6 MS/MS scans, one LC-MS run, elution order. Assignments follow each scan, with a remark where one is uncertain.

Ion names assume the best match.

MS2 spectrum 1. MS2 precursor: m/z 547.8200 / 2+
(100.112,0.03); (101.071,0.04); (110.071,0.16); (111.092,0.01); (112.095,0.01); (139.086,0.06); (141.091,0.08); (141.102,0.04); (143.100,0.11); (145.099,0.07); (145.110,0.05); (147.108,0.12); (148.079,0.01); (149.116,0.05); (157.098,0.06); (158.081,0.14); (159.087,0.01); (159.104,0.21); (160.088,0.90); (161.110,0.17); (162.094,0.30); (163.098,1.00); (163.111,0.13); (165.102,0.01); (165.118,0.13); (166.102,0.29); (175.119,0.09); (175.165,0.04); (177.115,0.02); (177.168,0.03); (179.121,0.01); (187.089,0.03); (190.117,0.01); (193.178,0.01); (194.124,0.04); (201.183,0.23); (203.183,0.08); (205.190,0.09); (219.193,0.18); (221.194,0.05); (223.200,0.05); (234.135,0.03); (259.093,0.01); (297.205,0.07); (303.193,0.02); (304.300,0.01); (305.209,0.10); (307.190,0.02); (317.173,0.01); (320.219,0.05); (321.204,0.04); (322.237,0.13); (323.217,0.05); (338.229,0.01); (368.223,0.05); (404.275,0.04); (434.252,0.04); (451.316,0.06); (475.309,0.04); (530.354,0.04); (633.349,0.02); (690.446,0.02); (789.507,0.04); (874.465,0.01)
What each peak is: nothing assigned
Candidate peptides: no confident match

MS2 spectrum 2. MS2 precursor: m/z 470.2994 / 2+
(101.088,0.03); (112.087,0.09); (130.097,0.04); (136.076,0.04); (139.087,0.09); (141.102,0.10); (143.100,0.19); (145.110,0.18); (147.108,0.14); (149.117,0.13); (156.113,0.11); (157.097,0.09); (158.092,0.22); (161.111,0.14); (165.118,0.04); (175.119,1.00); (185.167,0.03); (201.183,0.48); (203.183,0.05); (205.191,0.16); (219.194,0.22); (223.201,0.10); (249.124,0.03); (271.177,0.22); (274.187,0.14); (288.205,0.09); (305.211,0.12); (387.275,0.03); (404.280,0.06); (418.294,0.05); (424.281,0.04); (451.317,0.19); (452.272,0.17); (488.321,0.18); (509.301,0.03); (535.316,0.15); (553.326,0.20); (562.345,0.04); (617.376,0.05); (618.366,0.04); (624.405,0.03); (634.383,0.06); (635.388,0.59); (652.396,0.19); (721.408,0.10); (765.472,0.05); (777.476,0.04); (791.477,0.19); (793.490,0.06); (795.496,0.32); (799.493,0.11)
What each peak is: nothing assigned
Candidate peptides: no confident match

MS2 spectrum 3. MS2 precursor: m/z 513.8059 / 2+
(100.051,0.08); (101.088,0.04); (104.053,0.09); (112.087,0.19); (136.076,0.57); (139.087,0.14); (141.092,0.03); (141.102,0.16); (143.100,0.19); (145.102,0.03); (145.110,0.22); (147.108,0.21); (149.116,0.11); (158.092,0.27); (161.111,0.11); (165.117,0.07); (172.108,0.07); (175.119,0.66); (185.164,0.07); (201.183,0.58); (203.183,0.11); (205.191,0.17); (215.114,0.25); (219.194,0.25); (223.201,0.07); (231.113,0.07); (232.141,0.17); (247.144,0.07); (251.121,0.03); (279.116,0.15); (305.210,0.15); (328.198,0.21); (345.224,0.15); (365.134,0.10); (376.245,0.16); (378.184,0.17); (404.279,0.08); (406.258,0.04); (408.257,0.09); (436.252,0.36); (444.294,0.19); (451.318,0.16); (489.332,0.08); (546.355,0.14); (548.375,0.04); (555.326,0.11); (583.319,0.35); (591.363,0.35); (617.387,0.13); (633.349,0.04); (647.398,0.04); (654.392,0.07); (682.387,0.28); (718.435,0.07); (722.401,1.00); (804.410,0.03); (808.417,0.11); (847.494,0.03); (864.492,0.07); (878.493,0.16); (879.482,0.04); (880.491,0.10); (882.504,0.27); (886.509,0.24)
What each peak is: nothing assigned
Candidate peptides: no confident match

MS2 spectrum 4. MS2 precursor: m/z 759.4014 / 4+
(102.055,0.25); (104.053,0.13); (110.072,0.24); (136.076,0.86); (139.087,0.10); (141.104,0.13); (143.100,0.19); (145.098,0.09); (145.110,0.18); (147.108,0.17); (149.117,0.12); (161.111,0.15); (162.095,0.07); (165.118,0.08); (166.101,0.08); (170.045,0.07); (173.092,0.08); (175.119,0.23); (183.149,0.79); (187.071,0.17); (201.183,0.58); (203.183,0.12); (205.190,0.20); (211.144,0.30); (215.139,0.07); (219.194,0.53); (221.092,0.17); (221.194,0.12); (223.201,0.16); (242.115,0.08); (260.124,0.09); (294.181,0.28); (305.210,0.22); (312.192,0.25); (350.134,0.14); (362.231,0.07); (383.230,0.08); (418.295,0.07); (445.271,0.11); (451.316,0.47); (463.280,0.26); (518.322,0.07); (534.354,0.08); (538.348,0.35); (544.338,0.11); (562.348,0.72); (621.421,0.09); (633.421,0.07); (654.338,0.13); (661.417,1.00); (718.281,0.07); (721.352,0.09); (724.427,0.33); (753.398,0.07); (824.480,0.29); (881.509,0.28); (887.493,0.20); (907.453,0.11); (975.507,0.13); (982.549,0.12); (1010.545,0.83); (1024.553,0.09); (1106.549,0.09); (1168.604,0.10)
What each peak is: nothing assigned
Candidate peptides: no confident match

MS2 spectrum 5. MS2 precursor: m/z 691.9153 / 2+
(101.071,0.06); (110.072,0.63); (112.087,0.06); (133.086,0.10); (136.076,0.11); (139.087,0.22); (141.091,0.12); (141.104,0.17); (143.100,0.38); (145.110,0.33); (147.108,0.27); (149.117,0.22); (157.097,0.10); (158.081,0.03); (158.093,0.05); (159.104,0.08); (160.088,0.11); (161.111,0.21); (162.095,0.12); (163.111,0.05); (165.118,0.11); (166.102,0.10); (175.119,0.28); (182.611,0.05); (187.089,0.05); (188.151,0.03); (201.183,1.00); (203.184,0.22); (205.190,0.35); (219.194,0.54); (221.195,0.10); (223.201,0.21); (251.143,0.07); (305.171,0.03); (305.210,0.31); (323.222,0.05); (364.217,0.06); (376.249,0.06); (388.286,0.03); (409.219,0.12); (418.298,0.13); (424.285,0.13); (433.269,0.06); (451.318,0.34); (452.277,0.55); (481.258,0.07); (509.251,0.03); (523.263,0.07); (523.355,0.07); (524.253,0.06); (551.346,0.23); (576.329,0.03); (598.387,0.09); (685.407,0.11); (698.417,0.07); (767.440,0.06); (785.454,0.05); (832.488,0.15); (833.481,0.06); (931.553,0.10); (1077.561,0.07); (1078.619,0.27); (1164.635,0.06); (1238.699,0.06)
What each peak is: nothing assigned
Candidate peptides: none found

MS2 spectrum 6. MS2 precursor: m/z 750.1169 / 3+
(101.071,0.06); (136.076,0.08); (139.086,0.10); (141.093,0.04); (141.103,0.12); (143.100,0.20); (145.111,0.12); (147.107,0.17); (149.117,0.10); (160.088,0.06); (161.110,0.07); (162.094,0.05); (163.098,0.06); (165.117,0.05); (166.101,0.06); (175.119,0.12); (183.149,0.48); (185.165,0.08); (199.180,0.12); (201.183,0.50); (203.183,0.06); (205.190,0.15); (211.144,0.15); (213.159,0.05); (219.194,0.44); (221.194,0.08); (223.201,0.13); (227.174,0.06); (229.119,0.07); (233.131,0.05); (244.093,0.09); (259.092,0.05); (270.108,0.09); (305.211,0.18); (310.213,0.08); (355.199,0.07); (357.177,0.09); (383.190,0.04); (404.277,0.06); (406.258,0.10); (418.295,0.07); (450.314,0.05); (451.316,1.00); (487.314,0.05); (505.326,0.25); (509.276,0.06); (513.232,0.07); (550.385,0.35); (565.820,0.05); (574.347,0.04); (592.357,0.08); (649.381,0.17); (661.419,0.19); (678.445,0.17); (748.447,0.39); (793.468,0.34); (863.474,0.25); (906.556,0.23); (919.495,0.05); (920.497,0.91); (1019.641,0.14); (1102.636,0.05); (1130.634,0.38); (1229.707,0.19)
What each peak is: nothing assigned
Candidate peptides: none found

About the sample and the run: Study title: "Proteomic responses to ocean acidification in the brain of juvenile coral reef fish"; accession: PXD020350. Species sampled: Acanthochromis polyacanthus. Sample details: material: whole brain; time: juvenile, 5 weeks old; extract: protein, tryptic peptides, SCX fractionated; mixed channels: control and elevated CO2 (short-term, long-term, inter-generational) for sensitive and tolerant parental phenotypes. Proteins were digested with trypsin. Spectra from Q Exactive HF.